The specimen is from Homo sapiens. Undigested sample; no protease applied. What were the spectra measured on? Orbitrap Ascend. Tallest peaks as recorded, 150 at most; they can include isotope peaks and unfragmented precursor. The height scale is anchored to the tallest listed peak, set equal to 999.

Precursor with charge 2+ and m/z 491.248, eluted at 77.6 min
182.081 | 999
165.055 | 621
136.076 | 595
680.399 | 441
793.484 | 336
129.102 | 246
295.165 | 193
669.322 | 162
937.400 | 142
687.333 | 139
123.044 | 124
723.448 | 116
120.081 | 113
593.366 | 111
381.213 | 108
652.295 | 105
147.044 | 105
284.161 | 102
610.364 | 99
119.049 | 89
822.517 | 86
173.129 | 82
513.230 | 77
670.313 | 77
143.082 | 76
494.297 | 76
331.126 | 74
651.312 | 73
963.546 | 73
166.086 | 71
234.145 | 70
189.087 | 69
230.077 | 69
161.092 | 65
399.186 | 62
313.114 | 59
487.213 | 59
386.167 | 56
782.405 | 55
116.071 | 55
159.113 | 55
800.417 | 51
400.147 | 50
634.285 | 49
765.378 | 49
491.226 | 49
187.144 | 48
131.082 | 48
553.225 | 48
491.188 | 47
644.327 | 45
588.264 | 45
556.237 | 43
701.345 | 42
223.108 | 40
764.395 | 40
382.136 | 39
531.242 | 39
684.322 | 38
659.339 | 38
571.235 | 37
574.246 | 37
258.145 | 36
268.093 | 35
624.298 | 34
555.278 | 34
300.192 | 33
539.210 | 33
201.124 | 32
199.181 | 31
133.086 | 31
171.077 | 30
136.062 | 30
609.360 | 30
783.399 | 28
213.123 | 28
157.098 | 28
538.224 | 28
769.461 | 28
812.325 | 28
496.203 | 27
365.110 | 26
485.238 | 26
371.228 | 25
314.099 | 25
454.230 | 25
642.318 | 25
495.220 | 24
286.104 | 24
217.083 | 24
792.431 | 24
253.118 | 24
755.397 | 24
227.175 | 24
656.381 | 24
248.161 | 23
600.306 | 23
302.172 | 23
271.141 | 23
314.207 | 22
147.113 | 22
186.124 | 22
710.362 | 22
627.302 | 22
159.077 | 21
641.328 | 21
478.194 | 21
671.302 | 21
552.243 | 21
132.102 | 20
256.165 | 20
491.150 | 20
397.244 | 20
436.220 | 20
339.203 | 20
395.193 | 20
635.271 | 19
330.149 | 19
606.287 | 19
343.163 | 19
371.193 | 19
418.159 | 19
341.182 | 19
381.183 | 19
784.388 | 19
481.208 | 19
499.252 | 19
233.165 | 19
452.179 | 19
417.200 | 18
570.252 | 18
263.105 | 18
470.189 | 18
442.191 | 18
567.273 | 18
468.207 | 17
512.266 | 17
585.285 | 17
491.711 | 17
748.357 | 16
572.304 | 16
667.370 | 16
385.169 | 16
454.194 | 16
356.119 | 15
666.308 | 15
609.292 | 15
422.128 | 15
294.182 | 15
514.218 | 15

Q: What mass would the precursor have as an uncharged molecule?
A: By the relation M = (m/z − 1.00728) × 2, M is 980.481 Da.

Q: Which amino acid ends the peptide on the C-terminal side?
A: Tyrosine (Y).

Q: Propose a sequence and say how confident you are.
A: GVNDTSLLY (99%)

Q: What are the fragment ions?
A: 182.081 [y1], 295.165 [y2], 157.098 [b2], 271.141 [b3], 386.167 [b4], 487.213 [b5], 574.246 [b6], 687.333 [b7], 800.417 [b8], 470.189 [b5-NH3], 556.237 [b6-H2O], 669.322 [b7-H2O], 782.405 [b8-H2O], 129.102 [a2], 659.339 [a7], 284.161 [internal TSL-H2O], 302.172 [internal TSL], 313.114 [internal NDT-H2O], 314.207 [internal SLL], 331.126 [internal NDT], 417.200 [internal DTSL], 418.159 [internal NDTS], 136.076 [immonium Y]

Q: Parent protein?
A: Poly [ADP-ribose] polymerase 1 (PARP1, P09874), residues 978 to 986.

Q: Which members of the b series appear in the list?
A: b2, b3, b4, b5, b6, b7 and b8.